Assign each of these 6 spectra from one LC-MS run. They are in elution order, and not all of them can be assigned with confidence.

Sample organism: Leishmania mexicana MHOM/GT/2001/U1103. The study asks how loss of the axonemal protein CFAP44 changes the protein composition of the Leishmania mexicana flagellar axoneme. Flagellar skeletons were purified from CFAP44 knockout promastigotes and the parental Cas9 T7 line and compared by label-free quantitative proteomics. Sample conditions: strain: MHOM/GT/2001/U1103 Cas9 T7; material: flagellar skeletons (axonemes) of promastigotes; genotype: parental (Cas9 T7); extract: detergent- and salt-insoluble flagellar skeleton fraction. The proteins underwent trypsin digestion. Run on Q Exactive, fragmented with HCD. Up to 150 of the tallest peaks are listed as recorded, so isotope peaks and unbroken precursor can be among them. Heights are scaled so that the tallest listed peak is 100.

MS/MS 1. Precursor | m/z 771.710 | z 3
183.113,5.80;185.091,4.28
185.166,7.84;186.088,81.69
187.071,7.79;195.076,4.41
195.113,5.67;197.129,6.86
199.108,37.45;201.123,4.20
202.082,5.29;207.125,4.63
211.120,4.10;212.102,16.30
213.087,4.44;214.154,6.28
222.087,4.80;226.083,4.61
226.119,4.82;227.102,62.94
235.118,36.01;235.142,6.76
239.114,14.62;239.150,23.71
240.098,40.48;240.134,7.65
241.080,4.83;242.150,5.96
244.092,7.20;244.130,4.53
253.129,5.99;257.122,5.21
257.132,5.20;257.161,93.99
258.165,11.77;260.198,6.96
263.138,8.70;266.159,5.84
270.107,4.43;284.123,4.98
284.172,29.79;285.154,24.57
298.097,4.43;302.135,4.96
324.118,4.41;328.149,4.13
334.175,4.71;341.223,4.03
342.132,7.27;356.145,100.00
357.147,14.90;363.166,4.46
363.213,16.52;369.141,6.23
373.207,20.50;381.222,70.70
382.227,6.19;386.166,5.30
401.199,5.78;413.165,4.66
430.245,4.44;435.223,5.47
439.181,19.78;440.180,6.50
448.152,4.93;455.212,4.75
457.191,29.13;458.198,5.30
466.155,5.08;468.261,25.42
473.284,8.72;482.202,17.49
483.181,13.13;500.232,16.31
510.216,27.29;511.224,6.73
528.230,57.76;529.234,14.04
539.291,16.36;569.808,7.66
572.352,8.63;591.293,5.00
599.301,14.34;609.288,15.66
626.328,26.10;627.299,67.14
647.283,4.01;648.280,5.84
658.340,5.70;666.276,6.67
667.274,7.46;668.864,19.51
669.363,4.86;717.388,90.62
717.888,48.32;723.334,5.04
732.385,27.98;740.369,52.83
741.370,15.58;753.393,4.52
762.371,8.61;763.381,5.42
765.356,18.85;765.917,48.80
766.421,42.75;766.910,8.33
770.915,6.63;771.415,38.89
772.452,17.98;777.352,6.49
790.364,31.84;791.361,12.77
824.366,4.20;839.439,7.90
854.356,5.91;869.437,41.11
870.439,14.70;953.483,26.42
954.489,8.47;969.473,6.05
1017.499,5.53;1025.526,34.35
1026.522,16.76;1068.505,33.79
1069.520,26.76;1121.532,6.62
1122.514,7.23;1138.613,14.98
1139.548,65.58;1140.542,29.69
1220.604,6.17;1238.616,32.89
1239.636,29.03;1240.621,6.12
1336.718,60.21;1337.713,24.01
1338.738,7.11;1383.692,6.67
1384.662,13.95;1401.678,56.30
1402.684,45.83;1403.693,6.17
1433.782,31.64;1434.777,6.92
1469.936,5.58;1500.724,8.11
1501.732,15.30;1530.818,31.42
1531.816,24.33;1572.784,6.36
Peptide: GAGVPEETAVYVADNVNSASPHK picked at isotope +1
Certainty: very high, 99%
PTMs: none
Observed mass: 2312.108 Da (M+1 peak)
Residues whose order the peaks leave open: G1-G3, P5-V10, H22-K23
Matched peaks: 356.15 int(PEE); 257.16 a4; 186.09 b3; 381.22 y3; 627.30 int(PEETAV); 1139.55 y11; 528.23 int(PEETA); 1401.68 y13; 740.37 y7; 1402.68 y13 13C; 1068.51 y10; 1238.62 y12; 284.17 y2; 1140.54 y11 13C; 457.19 int(PEET); 953.48 y9; 626.33 y6; 468.26 y4; 285.15 b4; 363.21 y3-H2O; 539.29 y5; 741.37 y7 13C; 357.15 int(PEE) 13C; 529.23 int(PEETA) 13C; 1384.66 y13-NH3; 258.17 a4 13C; 954.49 y9 13C; 839.44 y8; 1122.51 y11-NH3; 1121.53 y11-H2O; 382.23 y3 13C; 1403.69 y13 13C2; 1220.60 y12-H2O; 266.16 y2-H2O; 435.22 int(TAVY); 458.20 int(PEET) 13C; 723.33 b8-H2O; 284.12 int(ETA-H2O); 302.14 int(ETA); 226.12 y4-NH3++; 455.21 int(VPEE); 334.18 int(AVY)

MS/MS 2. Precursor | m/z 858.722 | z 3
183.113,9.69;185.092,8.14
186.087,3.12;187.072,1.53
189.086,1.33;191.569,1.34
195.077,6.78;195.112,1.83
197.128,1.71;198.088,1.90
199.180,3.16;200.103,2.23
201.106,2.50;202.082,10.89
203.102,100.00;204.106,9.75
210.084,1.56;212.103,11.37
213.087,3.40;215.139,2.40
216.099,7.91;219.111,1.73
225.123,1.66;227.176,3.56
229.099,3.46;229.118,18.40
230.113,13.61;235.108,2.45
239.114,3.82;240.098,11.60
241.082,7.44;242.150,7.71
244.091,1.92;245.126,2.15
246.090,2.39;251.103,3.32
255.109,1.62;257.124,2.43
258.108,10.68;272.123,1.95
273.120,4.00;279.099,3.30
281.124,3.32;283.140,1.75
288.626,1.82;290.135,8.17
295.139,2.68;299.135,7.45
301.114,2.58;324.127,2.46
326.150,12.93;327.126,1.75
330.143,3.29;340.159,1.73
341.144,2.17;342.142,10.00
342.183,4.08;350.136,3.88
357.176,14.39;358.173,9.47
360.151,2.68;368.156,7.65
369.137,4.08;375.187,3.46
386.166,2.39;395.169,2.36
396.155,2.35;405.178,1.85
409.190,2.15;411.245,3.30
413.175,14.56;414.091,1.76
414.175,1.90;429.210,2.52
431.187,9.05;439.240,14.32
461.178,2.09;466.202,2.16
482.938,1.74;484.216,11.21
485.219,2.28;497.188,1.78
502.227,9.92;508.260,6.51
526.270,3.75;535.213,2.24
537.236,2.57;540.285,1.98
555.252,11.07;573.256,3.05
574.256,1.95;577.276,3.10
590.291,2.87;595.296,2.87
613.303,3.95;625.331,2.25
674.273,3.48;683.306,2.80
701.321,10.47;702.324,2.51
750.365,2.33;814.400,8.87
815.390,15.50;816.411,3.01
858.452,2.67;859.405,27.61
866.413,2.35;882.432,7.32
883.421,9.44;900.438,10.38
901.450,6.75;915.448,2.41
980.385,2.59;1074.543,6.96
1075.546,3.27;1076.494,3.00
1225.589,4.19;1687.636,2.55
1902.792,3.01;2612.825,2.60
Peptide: SGGASAAAQITSGSMNADYAASTQQEV picked at isotope +1
Certainty: high, 85%
Close rivals: other (very low, 15%)
PTMs: none
Observed mass: 2573.144 Da (M+1 peak)
Residues whose order the peaks leave open: S1-G3, S12-Q24, Q25-V27
Matched peaks: 229.12 y2-H2O; 815.39 y8-H2O; 413.18 b6-H2O; 357.18 y3-H2O; 230.11 int(ASA); 212.10 int(ASA-H2O); 484.22 b7-H2O; 555.25 b8-H2O; 202.08 b3; 701.32 b9; 342.14 b5-H2O; 502.23 b7; 358.17 int(TQQ); 431.19 b6; 814.40 b10; 216.10 int(GAS); 368.16 int(QQE-H2O); 273.12 b4; 350.14 int(ADY); 375.19 y3; 186.09 int(GGA); 573.26 b8; 683.31 b9-H2O; 360.15 b5; 301.11 int(NAD); 702.32 b9 13C; 915.45 b11; 386.17 int(QQE); 485.22 b7-H2O 13C; 245.13 a4; 574.26 b8 13C; 198.09 int(GAS-H2O); 414.18 b6-H2O 13C; 340.16 int(TQQ-H2O); 255.11 b4-H2O

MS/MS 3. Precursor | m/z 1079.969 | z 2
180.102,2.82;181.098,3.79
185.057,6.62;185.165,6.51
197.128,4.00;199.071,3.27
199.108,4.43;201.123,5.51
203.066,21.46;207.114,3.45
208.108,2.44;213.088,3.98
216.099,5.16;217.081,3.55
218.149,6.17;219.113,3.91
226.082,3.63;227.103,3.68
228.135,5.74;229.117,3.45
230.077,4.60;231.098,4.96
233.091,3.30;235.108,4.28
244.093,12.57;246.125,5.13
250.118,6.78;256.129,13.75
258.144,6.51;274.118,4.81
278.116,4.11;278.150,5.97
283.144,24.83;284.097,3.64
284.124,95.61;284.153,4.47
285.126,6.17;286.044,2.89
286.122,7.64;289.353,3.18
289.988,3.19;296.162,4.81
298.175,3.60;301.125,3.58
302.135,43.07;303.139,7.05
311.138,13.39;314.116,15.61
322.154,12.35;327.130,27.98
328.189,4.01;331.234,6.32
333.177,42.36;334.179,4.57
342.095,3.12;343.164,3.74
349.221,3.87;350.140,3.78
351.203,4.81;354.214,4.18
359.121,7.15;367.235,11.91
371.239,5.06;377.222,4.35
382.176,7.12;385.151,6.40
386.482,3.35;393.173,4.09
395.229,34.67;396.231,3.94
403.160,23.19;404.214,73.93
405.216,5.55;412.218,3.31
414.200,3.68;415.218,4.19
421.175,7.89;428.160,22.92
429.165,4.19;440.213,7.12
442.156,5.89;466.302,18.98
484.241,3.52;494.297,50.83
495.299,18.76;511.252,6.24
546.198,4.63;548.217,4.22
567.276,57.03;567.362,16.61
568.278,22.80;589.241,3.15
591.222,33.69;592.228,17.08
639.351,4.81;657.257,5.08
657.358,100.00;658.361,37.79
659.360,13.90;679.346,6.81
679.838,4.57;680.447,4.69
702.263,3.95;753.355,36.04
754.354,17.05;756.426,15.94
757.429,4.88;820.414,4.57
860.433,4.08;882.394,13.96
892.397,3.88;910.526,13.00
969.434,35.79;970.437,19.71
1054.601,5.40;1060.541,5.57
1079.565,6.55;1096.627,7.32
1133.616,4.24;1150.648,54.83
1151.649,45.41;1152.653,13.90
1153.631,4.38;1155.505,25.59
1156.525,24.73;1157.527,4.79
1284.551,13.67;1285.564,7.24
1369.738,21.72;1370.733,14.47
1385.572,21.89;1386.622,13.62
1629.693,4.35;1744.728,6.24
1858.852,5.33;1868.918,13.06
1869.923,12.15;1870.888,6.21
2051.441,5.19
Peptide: DSVIDNETEWSEWYAGEK picked at isotope +1
Certainty: high, 90%
Close rivals: DSVIDN[+0.9840]ETEWSEWYAGEK (very low, 10%)
Either deamidation, or the instrument picked a heavier isotope.
PTMs: none
Observed mass: 2157.923 Da (M+1 peak)
Residues whose order the peaks leave open: D1-S2, D5-T8, G16-K18
Matched peaks, assuming the first: 284.12 b3-H2O; 404.21 y4; 567.28 y5; 302.14 b3; 333.18 y3; 753.36 y6; 969.43 y8; 1155.51 y9; 403.16 int(EWS); 568.28 y5 13C; 203.07 b2; 970.44 y8 13C; 754.35 y6 13C; 882.39 y7; 1284.55 y10; 421.18 int(YAGE); 1285.56 y10 13C; 359.12 int(DNE); 303.14 b3 13C; 185.06 b2-H2O; 258.14 y2-H2O; 385.15 int(EWS-H2O); 285.13 b3-H2O 13C; 405.22 y4 13C; 334.18 y3 13C; 415.22 b4; 328.19 int(VID); 589.24 int(WSEW)

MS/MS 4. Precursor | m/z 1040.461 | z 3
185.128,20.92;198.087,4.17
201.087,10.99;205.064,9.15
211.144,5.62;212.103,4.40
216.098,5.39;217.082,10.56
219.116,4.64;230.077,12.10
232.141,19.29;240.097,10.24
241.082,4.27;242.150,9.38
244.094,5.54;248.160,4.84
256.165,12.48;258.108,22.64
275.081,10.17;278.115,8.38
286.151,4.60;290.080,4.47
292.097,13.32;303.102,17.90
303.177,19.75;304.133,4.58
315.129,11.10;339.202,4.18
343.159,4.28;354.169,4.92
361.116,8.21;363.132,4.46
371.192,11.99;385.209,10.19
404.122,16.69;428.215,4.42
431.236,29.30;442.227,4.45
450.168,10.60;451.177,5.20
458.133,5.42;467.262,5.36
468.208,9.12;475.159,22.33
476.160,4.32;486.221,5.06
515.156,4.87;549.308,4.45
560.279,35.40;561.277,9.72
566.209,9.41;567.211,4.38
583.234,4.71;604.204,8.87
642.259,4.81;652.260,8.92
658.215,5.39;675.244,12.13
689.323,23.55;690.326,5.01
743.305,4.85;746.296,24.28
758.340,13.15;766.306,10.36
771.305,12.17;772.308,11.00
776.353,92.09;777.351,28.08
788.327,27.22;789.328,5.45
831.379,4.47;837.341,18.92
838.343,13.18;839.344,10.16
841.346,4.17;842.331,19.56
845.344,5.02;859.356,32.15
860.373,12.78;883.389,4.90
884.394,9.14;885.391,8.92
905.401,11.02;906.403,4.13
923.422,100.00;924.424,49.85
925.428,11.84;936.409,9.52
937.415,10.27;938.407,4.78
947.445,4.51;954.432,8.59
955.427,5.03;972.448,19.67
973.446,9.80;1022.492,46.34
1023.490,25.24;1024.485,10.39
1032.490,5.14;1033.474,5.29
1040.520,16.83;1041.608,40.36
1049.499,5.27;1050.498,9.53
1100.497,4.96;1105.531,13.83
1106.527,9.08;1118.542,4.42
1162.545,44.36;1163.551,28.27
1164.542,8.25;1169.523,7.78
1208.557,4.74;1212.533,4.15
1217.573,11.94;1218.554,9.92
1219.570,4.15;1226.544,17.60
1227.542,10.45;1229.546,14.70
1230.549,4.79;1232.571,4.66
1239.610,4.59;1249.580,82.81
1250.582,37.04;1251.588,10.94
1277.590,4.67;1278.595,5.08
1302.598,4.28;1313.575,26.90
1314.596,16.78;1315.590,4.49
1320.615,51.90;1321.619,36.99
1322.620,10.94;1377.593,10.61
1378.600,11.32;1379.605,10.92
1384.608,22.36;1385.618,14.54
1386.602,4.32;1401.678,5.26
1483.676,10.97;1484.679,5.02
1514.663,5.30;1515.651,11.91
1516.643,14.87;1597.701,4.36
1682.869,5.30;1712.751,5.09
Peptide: LAAEC[+57.0215]NEAIQELDNYASGM[+15.9949]VFSEEQQR picked at isotope +1
Certainty: low, 60%
Close rivals: LAAEC[+57.0215]NEAIQELDN[+0.9840]YASGM[+15.9949]VFSEEQQR (very low, 35%)
Either deamidation, or the instrument picked a heavier isotope.
Observed mass: 3118.361 Da (M+1 peak)
Matched peaks, assuming the first: 923.42 y7; 776.35 y6; 1249.58 y11-CH4SO; 1320.62 y12-CH4SO; 924.42 y7 13C; 1022.49 y8; 1162.55 y10-CH4SO; 1250.58 y11-CH4SO 13C; 1321.62 y12-CH4SO 13C; 560.28 y4; 859.36 b8; 431.24 y3; 1163.55 y10-CH4SO 13C; 777.35 y6 13C; 788.33 b7; 1313.58 y11; 1023.49 y8 13C; 689.32 y5; 258.11 int(QE); 1384.61 y12; 475.16 int(AEC[+57.0215]N); 185.13 b2; 303.18 y2; 972.45 b9; 842.33 b8-NH3; 1226.54 y10; 404.12 int(EC[+57.0215]N); 1229.55 b11; 1385.62 y12 13C; 1105.53 y9-CH4SO; 292.10 int(SGM[+15.9949]); 758.34 y6-H2O; 256.17 b3; 771.31 b7-NH3; 230.08 int(DN); 371.19 int(IQE); 925.43 y7 13C2; 315.13 int(NEA); 905.40 y7-H2O; 772.31 b7-NH3 13C; 201.09 int(AE); 1483.68 y13-CH4SO; 1251.59 y11-CH4SO 13C2; 1322.62 y12-CH4SO 13C2; 217.08 int(SE); 1227.54 y10 13C; 1024.49 y8 13C2; 240.10 int(QE-H2O); 385.21 b4; 275.08 int(C[+57.0215]N); 973.45 b9 13C; 936.41 y16-H2O++; 242.15 int(IQ); 205.06 int(GM[+15.9949]); 1106.53 y9-CH4SO 13C; 954.43 b9-H2O; 278.12 int(NY); 361.12 int(AEC[+57.0215]); 1169.52 y9; 244.09 int(NE); 789.33 b7 13C; 216.10 int(ASG); 1712.75 y15-CH4SO; 486.22 int(QELD); 955.43 b9-H2O 13C; 1484.68 y13-CH4SO 13C; 690.33 y5 13C; 1100.50 b10; 642.26 b6-NH3; 1230.55 b11 13C; 286.15 y2-NH3; 304.13 int(GM[+15.9949]V); 290.08 int(EC[+57.0215]); 363.13 int(ASGM[+15.9949]); 442.23 int(EAIQ); 428.22 int(NEAI); 476.16 int(AEC[+57.0215]N) 13C; 343.16 int(LDN); 198.09 int(ASG-H2O); 841.35 b8-H2O; 1212.53 b11-NH3; 906.40 y7-H2O 13C

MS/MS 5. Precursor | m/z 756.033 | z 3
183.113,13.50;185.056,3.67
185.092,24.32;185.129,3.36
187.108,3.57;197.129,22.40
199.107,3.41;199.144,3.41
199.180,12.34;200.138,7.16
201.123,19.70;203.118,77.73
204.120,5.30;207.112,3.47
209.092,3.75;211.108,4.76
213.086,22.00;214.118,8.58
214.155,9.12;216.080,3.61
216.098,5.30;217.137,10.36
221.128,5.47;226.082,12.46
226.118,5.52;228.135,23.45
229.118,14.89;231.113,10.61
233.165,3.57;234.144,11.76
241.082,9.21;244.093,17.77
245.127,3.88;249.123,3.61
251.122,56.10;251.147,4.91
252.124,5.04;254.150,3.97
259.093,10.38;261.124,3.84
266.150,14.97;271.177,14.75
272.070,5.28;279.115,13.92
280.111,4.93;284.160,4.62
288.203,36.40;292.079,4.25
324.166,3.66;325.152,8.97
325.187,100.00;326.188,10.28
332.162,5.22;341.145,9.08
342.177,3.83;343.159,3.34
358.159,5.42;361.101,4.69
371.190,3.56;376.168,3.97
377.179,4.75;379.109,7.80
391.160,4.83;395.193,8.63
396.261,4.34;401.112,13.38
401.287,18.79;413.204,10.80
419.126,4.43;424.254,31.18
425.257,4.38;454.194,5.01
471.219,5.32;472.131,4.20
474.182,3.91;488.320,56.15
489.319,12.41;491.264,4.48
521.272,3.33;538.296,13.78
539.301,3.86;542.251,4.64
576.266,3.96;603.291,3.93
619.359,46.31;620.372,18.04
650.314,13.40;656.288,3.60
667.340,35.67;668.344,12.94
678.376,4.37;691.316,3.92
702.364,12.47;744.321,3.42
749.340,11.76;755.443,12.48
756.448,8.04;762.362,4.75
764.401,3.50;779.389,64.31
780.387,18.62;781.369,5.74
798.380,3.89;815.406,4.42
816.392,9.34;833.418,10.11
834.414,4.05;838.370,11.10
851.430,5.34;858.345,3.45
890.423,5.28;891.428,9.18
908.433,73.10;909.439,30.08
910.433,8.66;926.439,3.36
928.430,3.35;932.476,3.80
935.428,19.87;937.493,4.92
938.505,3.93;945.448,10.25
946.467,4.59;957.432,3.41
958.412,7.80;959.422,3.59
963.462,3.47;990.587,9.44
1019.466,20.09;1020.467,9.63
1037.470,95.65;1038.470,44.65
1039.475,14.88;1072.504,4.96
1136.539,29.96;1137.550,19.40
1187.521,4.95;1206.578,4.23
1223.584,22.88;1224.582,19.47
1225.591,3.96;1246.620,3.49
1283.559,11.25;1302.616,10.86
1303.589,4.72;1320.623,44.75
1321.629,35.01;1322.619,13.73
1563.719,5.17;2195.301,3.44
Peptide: FMPVQVNEPSVEEC[+57.0215]MSILR picked at isotope +1
Certainty: very high, 99%
PTMs: carbamidomethylation on C14
Observed mass: 2265.077 Da (M+1 peak)
Residues whose order the peaks leave open: F1-M2, V4-Q5, N7-E8, L18-R19
Matched peaks: 325.19 int(PVQ); 1037.47 y8; 908.43 y7; 779.39 y6; 488.32 y4; 251.12 a2; 619.36 y5; 1320.62 y11; 1038.47 y8 13C; 288.20 y2; 667.34 int(PVQVNE); 1321.63 y11 13C; 424.25 int(PVQV); 909.44 y7 13C; 1136.54 y9; 185.09 int(PS); 228.14 int(VQ); 1223.58 y10; 197.13 int(PV); 1019.47 y8-H2O; 201.12 int(SI); 1224.58 y10 13C; 1137.55 y9 13C; 401.29 y3; 780.39 y6 13C; 244.09 int(NE); 266.15 int(PSV-H2O); 229.12 int(VE); 1039.48 y8 13C2; 271.18 y2-NH3; 279.12 b2; 538.30 int(PVQVN); 183.11 int(SI-H2O); 401.11 int(EEC[+57.0215]-H2O); 668.34 int(PVQVNE) 13C; 702.36 b6; 226.08 int(NE-H2O); 489.32 y4 13C; 1302.62 y11-H2O; 413.20 int(EPSV); 259.09 int(EE); 326.19 int(PVQ) 13C; 945.45 b8; 1020.47 y8-H2O 13C; 241.08 int(EE-H2O); 891.43 y7-H2O 13C; 341.15 int(NEP); 325.15 int(VNE-H2O); 214.12 int(VN); 379.11 int(C[+57.0215]MS); 200.14 int(VQ-CO); 358.16 b3-H2O; 471.22 int(QVNE); 216.10 int(NE-CO); 890.42 y7-H2O; 332.16 int(MSI); 1563.72 y13; 252.12 a2 13C; 211.11 int(VE-H2O); 762.36 y6-NH3; 1303.59 y11-NH3; 361.10 int(C[+57.0215]MS-H2O); 284.16 int(PSV); 419.13 int(EEC[+57.0215]); 425.26 int(PVQV) 13C; 292.08 int(C[+57.0215]M); 376.17 b3; 1225.59 y10 13C2; 603.29 b5; 539.30 int(PVQVN) 13C; 342.18 int(QVN); 187.11 int(SV); 928.43 b8-NH3; 343.16 int(VNE)

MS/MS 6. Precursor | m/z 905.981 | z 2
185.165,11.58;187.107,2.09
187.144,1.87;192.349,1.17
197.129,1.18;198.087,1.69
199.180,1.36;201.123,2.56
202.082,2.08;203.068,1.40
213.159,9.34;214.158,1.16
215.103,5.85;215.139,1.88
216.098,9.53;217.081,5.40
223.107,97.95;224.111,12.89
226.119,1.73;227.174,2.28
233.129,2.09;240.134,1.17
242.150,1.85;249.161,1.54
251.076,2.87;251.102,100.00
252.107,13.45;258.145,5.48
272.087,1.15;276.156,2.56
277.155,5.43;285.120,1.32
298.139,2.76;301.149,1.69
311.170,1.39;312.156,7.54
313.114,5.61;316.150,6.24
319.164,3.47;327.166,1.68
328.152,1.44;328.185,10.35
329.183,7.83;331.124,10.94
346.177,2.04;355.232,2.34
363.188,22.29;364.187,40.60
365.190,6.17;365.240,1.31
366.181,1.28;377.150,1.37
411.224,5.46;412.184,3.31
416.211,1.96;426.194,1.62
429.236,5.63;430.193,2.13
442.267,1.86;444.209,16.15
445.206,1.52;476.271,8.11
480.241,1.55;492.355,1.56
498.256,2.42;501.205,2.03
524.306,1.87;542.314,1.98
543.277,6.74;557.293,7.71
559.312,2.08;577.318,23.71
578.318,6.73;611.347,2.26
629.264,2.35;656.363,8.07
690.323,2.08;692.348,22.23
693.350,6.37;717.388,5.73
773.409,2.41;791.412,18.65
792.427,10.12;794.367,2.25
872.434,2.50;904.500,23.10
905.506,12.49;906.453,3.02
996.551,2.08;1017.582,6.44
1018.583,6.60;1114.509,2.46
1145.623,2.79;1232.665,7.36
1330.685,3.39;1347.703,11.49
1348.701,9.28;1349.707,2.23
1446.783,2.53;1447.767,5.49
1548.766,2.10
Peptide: SYLVDSQIIVDTLSEK picked at isotope +1
Certainty: very high, 99%
PTMs: none
Observed mass: 1809.947 Da (M+1 peak)
Residues whose order the peaks leave open: S1-Y2, S6-Q7, E15-K16
Matched peaks: 251.10 b2; 223.11 a2; 364.19 b3; 577.32 y5; 363.19 y3; 692.35 y6; 791.41 y7; 444.21 int(DSQI); 252.11 b2 13C; 224.11 a2 13C; 185.17 int(LV-CO); 1347.70 y12; 331.12 int(DSQ); 328.19 int(LVD); 216.10 int(SQ); 213.16 int(LV); 1348.70 y12 13C; 476.27 y4; 329.18 int(SQI); 1232.67 y11; 578.32 y5 13C; 1018.58 y9 13C; 1017.58 y9; 693.35 y6 13C; 316.15 int(VDT); 365.19 b3 13C; 215.10 int(VD); 429.24 int(IVDT); 313.11 int(DSQ-H2O); 1447.77 b13; 258.15 y2-H2O; 277.16 int(YL); 217.08 int(DT); 1330.69 y12-NH3; 298.14 int(VDT-H2O); 201.12 int(LS); 276.16 y2; 1446.78 y13; 773.41 y7-H2O; 355.23 int(QII); 227.17 int(II); 1349.71 y12 13C2; 430.19 int(VDSQ); 187.11 int(VD-CO); 559.31 y5-H2O; 346.18 b3-H2O; 215.14 int(TL); 187.14 int(TL-CO); 442.27 int(SQII); 242.15 int(QI); 198.09 int(SQ-H2O); 249.16 int(YL-CO); 203.07 int(DS); 311.17 int(SQI-H2O); 199.18 int(II-CO); 197.13 int(TL-H2O)